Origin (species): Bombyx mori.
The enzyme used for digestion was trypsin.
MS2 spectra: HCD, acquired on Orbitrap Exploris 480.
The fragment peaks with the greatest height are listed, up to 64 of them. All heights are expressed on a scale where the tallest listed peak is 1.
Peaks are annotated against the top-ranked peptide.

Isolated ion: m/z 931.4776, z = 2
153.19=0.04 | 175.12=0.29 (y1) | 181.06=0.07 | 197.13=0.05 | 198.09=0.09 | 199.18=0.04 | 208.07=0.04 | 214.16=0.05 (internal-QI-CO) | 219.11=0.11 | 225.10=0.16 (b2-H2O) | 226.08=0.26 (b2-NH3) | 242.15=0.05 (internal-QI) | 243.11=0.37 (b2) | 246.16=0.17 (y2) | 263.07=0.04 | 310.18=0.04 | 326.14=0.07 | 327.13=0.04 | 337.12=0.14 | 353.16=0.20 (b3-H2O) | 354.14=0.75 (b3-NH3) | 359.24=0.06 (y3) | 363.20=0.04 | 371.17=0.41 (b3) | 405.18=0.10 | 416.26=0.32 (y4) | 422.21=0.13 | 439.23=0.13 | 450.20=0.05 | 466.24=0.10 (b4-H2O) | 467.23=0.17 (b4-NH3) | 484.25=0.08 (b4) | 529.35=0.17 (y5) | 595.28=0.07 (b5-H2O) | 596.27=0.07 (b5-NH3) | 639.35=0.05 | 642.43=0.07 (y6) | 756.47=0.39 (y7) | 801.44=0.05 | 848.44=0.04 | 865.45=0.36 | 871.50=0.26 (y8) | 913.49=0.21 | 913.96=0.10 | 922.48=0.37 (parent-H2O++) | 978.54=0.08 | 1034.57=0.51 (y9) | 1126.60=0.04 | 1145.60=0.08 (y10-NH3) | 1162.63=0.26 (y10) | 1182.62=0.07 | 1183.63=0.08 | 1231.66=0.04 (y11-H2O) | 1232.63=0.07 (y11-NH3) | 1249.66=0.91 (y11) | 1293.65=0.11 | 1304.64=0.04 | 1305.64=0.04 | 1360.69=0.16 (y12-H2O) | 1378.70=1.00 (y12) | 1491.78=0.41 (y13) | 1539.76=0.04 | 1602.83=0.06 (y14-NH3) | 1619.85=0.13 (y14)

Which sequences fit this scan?
QNQIESQYDNLLGLAR
ID confidence: 0.99
Not ruled out: none

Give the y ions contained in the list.
y1, y2, y3, y4, y5, y6, y7, y8, y9, y10, y11, y12, y13 and y14.

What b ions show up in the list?
b2, b3 and b4.

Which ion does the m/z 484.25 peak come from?
m/z 484.25 is due to b4, that is, the first 4 residues (QNQI), charge 1+.